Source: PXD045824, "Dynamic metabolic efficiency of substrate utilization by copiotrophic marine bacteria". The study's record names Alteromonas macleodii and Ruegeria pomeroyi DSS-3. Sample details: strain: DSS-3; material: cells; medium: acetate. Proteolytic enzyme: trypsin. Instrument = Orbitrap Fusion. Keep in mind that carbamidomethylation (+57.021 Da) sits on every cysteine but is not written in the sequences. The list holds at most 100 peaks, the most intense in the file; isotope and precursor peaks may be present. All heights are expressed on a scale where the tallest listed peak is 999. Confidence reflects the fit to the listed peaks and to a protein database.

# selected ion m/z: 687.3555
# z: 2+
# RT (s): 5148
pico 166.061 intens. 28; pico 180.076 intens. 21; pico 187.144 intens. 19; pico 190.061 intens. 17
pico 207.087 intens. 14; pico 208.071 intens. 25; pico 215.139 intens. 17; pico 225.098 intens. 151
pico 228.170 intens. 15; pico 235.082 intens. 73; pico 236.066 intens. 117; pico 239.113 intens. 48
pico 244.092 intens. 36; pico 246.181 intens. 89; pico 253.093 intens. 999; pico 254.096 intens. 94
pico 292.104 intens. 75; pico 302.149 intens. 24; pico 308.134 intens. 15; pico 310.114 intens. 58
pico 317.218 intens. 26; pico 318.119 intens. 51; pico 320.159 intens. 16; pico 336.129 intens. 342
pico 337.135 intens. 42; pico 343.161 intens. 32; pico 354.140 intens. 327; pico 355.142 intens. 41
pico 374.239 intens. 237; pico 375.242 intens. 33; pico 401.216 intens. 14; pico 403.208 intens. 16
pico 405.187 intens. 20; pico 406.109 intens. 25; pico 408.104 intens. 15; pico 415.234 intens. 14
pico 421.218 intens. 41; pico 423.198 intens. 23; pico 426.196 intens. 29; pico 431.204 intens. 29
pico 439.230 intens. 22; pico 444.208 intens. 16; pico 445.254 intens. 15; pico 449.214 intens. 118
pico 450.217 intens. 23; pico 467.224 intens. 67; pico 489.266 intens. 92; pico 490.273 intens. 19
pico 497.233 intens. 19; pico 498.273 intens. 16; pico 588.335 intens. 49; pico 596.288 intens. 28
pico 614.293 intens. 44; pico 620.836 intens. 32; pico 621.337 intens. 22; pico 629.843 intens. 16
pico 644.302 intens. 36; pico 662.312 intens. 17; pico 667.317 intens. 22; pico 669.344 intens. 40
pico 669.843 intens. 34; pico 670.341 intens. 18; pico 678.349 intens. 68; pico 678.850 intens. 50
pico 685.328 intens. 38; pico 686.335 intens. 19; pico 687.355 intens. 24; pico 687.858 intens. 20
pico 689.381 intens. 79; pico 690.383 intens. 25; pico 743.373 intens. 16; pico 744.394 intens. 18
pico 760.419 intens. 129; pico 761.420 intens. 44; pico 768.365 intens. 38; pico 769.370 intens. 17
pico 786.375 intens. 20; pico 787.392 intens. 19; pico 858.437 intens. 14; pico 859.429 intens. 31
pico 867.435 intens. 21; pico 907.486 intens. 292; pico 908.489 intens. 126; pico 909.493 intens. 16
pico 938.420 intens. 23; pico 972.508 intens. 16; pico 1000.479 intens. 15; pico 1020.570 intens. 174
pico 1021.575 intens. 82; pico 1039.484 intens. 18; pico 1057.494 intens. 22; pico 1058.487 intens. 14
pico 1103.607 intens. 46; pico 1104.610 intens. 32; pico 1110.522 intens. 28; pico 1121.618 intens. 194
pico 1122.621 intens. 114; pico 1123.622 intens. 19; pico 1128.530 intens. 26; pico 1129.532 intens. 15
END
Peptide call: DHTIFATVDGAVK
Conf.: confident
Modified residues: none
Chemical formula: C61H96N16O20
Mass error: -1.6 ppm
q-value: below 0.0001
From protein: Large ribosomal subunit protein bL27 (rpmA, Q5LRY1)
Location: 56-68
Taxon: Ruegeria pomeroyi
Precursor neutral mass: 1372.696 Da
Assignments: 253.093 -> b2, 336.129 -> b3-18, 354.140 -> b3, 907.486 -> y9, 374.239 -> y4, 1121.618 -> y11, 1020.570 -> y10, 225.098 -> a2, 760.419 -> y8, 908.489 -> y9 13C, 449.214 -> b4-18, 1122.621 -> y11 13C, 254.096 -> b2 13C, 489.266 -> y5, 246.181 -> y2, 1021.575 -> y10 13C, 689.381 -> y7, 235.082 -> b2-18, 678.349 -> parent-18^2, 467.224 -> b4, 678.850 -> parent-18^2 13C, 588.335 -> y6, 239.113 -> HT internal, 1103.607 -> y11-18, 761.420 -> y8 13C, 614.293 -> b5, 337.135 -> b3-18 13C, 355.142 -> b3 13C, 685.328 -> b6, 768.365 -> b7-18, 244.092 -> DGA internal, 375.242 -> y4 13C, 620.836 -> y12-18^2, 343.161 -> VDGA internal, 1104.610 -> y11-18 13C, 1110.522 -> b11-18, 1128.530 -> b11, 317.218 -> y3, 690.383 -> y7 13C, 687.355 -> parent^2, 302.149 -> FAT-18 internal, 450.217 -> b4-18 13C, 667.317 -> b6-18, 1057.494 -> b10, 439.230 -> a4, 621.337 -> y12-18^2 13C, 867.435 -> b8-18, 786.375 -> b7, 687.858 -> parent^2 13C, 187.144 -> TI-28 internal, 490.273 -> y5 13C, 686.335 -> b6 13C, 1123.622 -> y11 13C2, 1039.484 -> b10-18, 769.370 -> b7-18 13C, 215.139 -> TI internal, 629.843 -> y12^2, 909.493 -> y9 13C2, 320.159 -> FAT internal, 1129.532 -> b11 13C, 228.170 -> y2-18, 1000.479 -> b9